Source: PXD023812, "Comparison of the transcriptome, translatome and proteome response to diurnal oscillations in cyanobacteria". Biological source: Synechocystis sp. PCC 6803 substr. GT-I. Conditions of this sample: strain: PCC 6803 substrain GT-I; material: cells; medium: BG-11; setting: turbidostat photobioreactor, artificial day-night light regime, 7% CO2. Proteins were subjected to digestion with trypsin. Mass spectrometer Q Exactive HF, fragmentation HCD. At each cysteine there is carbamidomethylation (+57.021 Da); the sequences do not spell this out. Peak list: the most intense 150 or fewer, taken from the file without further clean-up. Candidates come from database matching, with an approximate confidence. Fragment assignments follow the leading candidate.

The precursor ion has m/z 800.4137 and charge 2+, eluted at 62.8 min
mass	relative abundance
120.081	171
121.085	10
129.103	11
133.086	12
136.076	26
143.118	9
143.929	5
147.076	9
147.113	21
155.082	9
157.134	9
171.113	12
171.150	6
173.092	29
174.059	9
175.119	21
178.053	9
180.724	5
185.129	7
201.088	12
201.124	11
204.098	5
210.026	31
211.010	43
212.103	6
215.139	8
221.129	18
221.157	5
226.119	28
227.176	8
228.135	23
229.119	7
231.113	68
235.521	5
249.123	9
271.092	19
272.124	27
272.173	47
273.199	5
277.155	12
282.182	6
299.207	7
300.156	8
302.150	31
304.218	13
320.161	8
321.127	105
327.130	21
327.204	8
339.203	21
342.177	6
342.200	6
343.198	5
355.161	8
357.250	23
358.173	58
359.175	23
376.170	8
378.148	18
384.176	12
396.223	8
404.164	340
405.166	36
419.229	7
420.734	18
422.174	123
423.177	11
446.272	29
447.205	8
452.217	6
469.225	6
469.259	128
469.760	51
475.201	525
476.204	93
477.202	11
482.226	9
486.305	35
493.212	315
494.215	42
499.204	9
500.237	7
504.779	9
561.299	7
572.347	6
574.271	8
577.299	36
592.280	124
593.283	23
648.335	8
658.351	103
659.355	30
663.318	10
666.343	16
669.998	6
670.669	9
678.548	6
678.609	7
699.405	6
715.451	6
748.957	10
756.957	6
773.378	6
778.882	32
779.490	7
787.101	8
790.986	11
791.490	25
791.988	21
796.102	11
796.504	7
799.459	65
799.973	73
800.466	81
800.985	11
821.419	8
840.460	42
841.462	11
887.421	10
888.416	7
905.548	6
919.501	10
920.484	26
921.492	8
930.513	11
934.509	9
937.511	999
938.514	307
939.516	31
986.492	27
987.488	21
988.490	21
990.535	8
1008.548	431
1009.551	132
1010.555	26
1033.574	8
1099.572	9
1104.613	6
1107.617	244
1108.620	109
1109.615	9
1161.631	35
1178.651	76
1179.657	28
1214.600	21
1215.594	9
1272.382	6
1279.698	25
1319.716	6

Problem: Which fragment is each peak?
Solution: 175.119 y(1) +R, 272.173 y(2) +P, 486.305 y(4) +TL, 840.460 y(7) +PQE, 420.734 y(7) 2+, 937.511 y(8) +P, 469.259 y(8) 2+, 1008.548 y(9) +A, 504.779 y(9) 2+, 1107.617 y(10) +V, 1178.651 y(11) +A, 1279.698 y(12) +T, 174.059 b(1) +[+42.0106]-M, 321.127 b(2) +F, 422.174 b(3) +T, 493.212 b(4) +A, 592.280 b(5) +V, 663.318 b(6) +A, 919.501 y(8)-H2O, 920.484 y(8)-NH3, 990.535 y(9)-H2O, 1161.631 y(11)-NH3, 404.164 b(3)-H2O, 475.201 b(4)-H2O, 574.271 b(5)-H2O, 143.118 AV-CO internal, 155.082 TA-H2O internal, 171.113 AV internal, 173.092 TA internal, 215.139 TL internal, 221.129 FT-CO internal, 226.119 PQ internal, 231.113 FT-H2O internal, 249.123 FT internal, 302.150 FTA-H2O internal, 320.161 FTA internal, 339.203 AVAP internal, 343.198 TAVA internal, 355.161 PQE internal, 419.229 FTAV internal, 452.217 PPQE internal, 666.343 PPQETL internal, 120.081 immonium F, 121.085 immonium F isotope, 405.166 b(3)-H2O isotope, 423.177 b(3) isotope, 469.760 y(8) 2+ isotope, 476.204 b(4)-H2O isotope, 494.215 b(4) isotope, 593.283 b(5) isotope, 841.462 y(7) isotope, 921.492 y(8)-NH3 isotope, 938.514 y(8) isotope, 939.516 y(8) 2nd isotope, 1009.551 y(9) isotope, 1010.555 y(9) 2nd isotope, 1108.620 y(10) isotope, 1109.615 y(10) 2nd isotope, 1179.657 y(11) isotope

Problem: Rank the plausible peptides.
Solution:
- [+42.0106]-MFTAVAPPQETLPR (confidence 0.99)

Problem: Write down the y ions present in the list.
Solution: y1, y2, y4, y7, y8, y9, y10, y11 and y12.

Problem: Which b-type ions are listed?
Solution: b1, b2, b3, b4, b5 and b6.

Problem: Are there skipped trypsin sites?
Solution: It has none.